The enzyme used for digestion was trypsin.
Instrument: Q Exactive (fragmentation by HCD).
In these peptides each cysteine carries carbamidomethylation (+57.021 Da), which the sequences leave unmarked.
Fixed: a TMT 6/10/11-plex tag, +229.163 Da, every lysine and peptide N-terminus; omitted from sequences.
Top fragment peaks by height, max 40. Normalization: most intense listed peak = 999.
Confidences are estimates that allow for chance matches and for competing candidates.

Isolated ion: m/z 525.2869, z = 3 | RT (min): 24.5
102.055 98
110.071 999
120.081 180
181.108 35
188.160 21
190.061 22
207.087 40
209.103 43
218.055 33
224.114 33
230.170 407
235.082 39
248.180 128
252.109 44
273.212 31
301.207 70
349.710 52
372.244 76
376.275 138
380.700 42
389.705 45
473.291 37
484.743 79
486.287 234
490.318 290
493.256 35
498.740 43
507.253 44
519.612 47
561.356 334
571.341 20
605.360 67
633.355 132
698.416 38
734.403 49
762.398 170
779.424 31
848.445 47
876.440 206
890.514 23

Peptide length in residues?
The peptide has 10 residues.

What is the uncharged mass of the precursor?
1572.839 Da; that is (m/z − 1.00728) times 3.

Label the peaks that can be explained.
y1 376.275, y2 490.318, y3 561.356, y4 698.416, y4^2 349.710, b1 301.207, b2 372.244, b3 486.287, b4 633.355, b5 762.398, b6 876.440, b7^2 507.253, y2-17 473.291, b7-17^2 498.740, a1 273.212, a4 605.360, a5 734.403, a6 848.445, precursor-17^3 519.612, HA-28 internal 181.108, HA internal 209.103, NH-28 internal 224.114, NH internal 252.109, imm. E 102.055, imm. H 110.071, imm. F 120.081, whole tag 230.170

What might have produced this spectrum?
#1 AANFENHANK (0.99)